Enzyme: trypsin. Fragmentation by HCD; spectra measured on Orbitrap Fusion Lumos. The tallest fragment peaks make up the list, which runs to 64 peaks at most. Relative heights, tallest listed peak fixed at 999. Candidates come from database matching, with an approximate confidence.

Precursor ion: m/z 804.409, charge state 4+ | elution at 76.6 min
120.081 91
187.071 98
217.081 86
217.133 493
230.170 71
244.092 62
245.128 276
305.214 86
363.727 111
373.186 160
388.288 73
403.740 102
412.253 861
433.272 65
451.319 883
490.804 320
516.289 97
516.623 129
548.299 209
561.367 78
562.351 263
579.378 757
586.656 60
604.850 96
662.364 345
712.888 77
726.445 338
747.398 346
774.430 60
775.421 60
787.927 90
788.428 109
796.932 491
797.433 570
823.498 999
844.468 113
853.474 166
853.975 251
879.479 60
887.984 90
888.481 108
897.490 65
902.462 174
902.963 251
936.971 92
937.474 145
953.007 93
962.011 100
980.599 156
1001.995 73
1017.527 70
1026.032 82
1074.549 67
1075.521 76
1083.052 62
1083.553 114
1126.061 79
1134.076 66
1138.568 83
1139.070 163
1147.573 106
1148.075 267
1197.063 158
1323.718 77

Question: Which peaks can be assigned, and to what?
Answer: y4+ (823.498), y1+ (451.319), y4++ (412.253), y2+ (579.378), b9-H3PO4++ iso1 (797.433), int PF-CO (217.133), b9-H3PO4++ (796.932), b8-H3PO4++ (747.398), b6++ (662.364), y3+ (726.445), b3++ (490.804), int PF (245.128), b16-H3PO4++ iso1 (1148.075), y2-NH3+ (562.351), b10-H3PO4++ iso1 (853.975), b10++ iso1 (902.963), b2+ (548.299), b10++ (902.462), b10-H3PO4++ (853.474), int PFQ (373.186), b3+ (980.599), b11-NH3++ (937.474), b15-H3PO4++ iso1 (1083.553), y3++ (363.727), b16-H3PO4++ (1147.573), y4-NH3++ (403.740), int EG (187.071), b5++ (604.850), b11-H2O++ (936.971), Imm-F (120.081), intact tag (305.214), int DT (217.081), b13-H3PO4++ (1026.032), y2-H2O+ (561.367), b6+ (1323.718), b7++ (712.888), b12-NH3++ (1001.995), b1+ (433.272), b15-H3PO4++ (1083.052), int EGG (244.092)

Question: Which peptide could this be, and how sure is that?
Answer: (tmtpro)-QDK(tmtpro)PMDTS(ph)VLSEEGGEPFQK(tmtpro), fairly high, 90%; else (tmtpro)-QDK(tmtpro)PMDT(ph)SVLSEEGGEPFQK(tmtpro), very low, 5%
Positional isomers that this scan does not fully resolve.